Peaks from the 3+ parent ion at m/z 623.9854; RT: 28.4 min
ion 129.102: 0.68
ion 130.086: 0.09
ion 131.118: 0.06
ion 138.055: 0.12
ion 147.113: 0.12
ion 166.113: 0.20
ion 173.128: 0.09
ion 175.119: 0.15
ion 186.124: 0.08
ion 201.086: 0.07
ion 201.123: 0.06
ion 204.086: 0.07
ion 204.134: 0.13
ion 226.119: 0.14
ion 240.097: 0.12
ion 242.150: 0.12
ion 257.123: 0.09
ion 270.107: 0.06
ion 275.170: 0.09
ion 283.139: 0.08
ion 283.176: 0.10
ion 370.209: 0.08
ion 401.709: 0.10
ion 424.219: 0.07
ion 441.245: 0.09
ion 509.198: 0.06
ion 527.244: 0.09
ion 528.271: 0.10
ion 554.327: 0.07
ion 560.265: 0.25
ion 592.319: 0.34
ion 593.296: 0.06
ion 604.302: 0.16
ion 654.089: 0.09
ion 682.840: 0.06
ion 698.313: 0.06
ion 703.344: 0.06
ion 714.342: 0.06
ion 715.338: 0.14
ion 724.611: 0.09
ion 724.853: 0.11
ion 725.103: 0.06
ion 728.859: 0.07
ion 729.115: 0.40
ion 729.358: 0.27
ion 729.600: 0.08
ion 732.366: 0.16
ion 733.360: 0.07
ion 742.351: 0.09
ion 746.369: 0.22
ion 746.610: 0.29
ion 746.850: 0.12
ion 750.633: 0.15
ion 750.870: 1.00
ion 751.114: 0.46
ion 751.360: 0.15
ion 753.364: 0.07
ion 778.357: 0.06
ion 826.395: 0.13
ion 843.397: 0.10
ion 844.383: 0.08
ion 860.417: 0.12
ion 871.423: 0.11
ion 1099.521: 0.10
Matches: {"LQQALAEQQQQNNTAGK": "99%"}
Elemental formula: C76H128N26O29
Matched intensity: 38%
Bonds covered: 10 of 16
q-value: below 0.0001
Protein match: Mediator of RNA polymerase II transcription subunit 31 (Med31, Q9CXU1)
Order taken from the database: L1-Q2, A6-Q9, N12-T14
Marked peaks: 147.113 [y1+], 204.134 [y2+], 275.170 [y3+], 604.302 [y6+], 732.366 [y7+], 860.417 [y8+], 750.870 [y14++], 242.150 [b2+], 370.209 [b3+], 441.245 [b4+], 554.327 [b5+], 129.102 [y1-H2O+], 130.086 [y1-NH3+], 186.124 [y2-H2O+], 714.342 [y7-H2O+], 715.338 [y7-NH3+], 843.397 [y8-NH3+], 1099.521 [y10-NH3+], 742.351 [y14-NH3++], 424.219 [b4-NH3+]

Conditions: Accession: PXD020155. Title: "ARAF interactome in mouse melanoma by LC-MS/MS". The sample was sourced from Mus musculus. Recorded for this sample: strain: NRAS-mutated mouse melanoma cells; material: cultured melanoma cells; medium: HAM F-12 with 10% fetal bovine serum; extract: anti-ARAF immunoprecipitation, on-bead tryptic digest. Proteins were cut into peptides with trypsin. Instrument used: Q Exactive HF-X. Fragmentation used: HCD.